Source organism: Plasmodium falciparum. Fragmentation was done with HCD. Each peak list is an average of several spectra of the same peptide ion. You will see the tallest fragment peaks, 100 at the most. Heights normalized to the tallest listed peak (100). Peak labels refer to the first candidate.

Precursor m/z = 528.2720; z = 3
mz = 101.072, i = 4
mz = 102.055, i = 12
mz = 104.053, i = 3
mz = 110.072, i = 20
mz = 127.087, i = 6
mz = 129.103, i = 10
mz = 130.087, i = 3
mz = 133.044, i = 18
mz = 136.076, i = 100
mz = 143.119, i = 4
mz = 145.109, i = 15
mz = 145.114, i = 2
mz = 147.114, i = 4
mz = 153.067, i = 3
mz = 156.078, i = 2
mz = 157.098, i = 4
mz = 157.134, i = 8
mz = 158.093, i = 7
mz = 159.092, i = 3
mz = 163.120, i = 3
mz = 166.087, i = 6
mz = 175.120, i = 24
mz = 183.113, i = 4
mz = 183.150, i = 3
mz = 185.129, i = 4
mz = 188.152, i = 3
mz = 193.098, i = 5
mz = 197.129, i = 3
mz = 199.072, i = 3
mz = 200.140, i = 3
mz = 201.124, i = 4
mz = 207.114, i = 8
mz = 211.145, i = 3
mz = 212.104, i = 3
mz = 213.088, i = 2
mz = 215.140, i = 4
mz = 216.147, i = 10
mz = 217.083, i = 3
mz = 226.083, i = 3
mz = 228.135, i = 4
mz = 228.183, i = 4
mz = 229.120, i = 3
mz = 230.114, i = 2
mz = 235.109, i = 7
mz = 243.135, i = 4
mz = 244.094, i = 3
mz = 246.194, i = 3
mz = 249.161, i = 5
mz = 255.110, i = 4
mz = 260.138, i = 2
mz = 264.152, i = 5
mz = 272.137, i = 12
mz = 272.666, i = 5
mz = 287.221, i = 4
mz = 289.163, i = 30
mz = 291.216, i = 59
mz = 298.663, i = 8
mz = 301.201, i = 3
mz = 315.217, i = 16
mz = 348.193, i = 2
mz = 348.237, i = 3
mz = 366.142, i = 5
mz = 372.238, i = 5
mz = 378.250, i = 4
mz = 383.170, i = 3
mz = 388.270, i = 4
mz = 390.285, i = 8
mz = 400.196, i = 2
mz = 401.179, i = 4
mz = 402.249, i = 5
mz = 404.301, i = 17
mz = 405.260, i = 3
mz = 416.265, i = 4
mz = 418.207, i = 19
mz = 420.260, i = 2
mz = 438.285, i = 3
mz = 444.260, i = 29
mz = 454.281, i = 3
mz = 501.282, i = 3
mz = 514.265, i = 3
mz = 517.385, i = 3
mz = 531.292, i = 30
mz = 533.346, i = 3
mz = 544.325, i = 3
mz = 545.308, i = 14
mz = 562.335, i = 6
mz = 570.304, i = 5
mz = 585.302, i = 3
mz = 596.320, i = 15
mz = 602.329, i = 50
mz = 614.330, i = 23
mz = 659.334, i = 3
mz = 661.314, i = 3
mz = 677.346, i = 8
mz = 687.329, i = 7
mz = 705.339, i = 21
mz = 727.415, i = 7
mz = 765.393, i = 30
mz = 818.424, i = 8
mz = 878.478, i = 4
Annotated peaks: 102.06 [imm(E)]; 133.04 [imm(C(cam))]; 136.08 [imm(Y)]; 145.11 [whole tag]; 157.13 [AI-28 internal]; 158.09 [y1-17]; 175.12 [y1]; 185.13 [AI internal]; 188.15 [a1]; 201.12 [VE-28 internal]; 207.11 [YA-28 internal]; 215.14 [IE-28 internal]; 216.15 [b1]; 226.08 [EN-18 internal]; 229.12 [VE internal]; 235.11 [YA internal]; 243.14 [IE internal]; 244.09 [EN internal]; 272.14 [y2-17]; 287.22 [a2]; 289.16 [y2]; 315.22 [b2]; 348.19 [LYA internal]; 400.20 [y3-18]; 401.18 [y3-17]; 416.27 [a3]; 418.21 [y3]; 444.26 [b3]; 514.27 [y4-17]; 531.29 [y4]; 545.31 [b4]; 585.30 [y5-17]; 602.33 [y5]; 677.35 [a5]; 687.33 [b5-18]; 705.34 [b5]; 765.39 [y6]; 818.42 [b6]; 878.48 [y7]
Call: [iTRAQ4plex]-AVETC[Carbamidomethyl]LYAIENR
P(correct): 99%
Mods: an iTRAQ 4-plex tag on the N-terminus and carbamidomethylation on C5 | Theoretical neutral mass: 1581.7943 Da | Explained intensity: 61% | Residues whose order the peaks leave open: none